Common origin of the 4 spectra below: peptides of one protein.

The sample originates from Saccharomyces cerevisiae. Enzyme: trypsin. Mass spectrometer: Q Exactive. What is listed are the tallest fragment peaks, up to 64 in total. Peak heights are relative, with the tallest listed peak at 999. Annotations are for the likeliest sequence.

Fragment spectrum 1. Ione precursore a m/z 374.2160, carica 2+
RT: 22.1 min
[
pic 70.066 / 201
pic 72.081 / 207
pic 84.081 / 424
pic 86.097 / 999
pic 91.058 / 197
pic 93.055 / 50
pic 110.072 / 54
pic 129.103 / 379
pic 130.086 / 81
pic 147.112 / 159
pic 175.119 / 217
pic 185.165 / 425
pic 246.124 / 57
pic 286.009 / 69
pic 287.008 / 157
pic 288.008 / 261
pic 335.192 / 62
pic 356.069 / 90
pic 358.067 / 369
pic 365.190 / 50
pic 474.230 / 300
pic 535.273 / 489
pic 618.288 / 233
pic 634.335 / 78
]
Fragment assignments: 147.11 is y1; 335.19 is y3; 535.27 is y5; 634.34 is y6; 129.10 is y1-H2O; 130.09 is y1-NH3; 185.17 is a2; 72.08 is immonium V; 84.08 is immonium K-NH3; 86.10 is immonium L/I
Ranked matches:
  LVAESTK (95%)

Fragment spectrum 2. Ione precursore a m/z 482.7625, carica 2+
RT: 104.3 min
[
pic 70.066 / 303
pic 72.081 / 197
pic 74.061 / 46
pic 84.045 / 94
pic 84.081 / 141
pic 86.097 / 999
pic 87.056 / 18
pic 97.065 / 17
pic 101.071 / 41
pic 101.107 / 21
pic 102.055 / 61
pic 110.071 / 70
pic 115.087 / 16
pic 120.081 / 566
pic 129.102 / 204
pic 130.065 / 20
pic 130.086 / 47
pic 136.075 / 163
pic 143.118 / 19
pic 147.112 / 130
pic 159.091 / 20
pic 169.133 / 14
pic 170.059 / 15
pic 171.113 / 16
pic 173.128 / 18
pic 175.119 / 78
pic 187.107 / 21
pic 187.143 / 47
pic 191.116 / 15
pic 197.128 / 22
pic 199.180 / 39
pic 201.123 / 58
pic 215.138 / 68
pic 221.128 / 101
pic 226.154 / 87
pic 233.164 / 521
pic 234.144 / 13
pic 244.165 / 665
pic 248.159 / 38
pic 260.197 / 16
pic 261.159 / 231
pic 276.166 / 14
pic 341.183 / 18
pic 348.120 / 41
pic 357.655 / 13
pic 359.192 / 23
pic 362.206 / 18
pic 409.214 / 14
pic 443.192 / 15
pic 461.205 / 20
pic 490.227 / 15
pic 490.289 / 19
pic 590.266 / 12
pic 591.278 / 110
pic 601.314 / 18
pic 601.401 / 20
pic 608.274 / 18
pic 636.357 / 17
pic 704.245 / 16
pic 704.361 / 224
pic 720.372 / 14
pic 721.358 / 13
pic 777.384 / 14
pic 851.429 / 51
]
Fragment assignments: 147.11 is y1; 244.17 is y2; 359.19 is y3; 490.23 is y4; 591.28 is y5; 704.36 is y6; 851.43 is y7; 261.16 is b2; 721.36 is b6; 129.10 is y1-H2O; 130.09 is y1-NH3; 226.15 is y2-H2O; 341.18 is y3-H2O; 233.16 is a2; 187.14 is LT-CO internal; 197.13 is LT-H2O internal; 215.14 is LT internal; 348.12 is TMD internal; 362.21 is FLT internal; 461.21 is LTMD internal; 70.07 is immonium P; 74.06 is immonium T; 84.08 is immonium K-NH3; 86.10 is immonium L/I; 101.11 is immonium K; 120.08 is immonium F
Ranked matches:
  LFLTMDPK (99%)

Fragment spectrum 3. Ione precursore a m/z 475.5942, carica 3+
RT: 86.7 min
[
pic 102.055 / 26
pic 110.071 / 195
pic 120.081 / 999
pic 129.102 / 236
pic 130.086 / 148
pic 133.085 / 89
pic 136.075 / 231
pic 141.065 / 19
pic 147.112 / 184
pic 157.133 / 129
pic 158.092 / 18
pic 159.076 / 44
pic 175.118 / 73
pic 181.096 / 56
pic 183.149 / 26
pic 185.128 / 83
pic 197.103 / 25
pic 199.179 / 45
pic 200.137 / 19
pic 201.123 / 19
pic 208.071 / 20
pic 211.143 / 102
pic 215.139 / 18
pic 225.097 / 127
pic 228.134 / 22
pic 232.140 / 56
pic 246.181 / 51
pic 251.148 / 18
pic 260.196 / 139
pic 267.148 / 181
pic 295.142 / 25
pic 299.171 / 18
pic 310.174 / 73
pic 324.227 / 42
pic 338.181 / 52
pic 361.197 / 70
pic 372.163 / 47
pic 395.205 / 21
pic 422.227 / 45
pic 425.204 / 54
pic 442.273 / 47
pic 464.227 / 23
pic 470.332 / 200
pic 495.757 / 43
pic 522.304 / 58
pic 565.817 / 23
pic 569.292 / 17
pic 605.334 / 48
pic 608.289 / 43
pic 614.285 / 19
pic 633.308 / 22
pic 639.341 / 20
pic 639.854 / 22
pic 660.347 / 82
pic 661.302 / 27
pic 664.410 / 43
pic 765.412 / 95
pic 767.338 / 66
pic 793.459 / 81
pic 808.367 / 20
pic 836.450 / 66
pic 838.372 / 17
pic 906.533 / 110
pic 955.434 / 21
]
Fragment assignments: 147.11 is y1; 260.20 is y2; 470.33 is y4; 664.41 is y6; 793.46 is y7; 906.53 is y8; 522.30 is y9 2+; 565.82 is y10 2+; 639.34 is y11 2+; 295.14 is b2; 955.43 is b8; 129.10 is y1-H2O; 130.09 is y1-NH3; 267.15 is a2; 183.15 is PL-CO internal; 197.10 is SH-CO internal; 211.14 is PL internal; 225.10 is SH internal; 251.15 is HL internal; 324.23 is PLL internal; 338.18 is SHL internal; 372.16 is FSH internal; 102.06 is immonium E; 110.07 is immonium H; 120.08 is immonium F
Ranked matches:
  FFSHLEGHPLLK (99%)

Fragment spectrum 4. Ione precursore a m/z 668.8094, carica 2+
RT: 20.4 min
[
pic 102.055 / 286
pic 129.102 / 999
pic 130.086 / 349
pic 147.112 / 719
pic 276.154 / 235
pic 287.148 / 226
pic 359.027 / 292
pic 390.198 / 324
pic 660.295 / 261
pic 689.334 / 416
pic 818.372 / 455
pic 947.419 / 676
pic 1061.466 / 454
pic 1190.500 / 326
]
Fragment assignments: 147.11 is y1; 276.15 is y2; 390.20 is y3; 689.33 is b5; 818.37 is b6; 947.42 is b7; 1061.47 is b8; 1190.50 is b9; 129.10 is y1-H2O; 130.09 is y1-NH3; 287.15 is b2-NH3; 660.30 is precursor-NH3 2+; 102.06 is immonium E
Ranked matches:
  FRQEQEENEK (99%)

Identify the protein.
Midasin (MDN1, Q12019).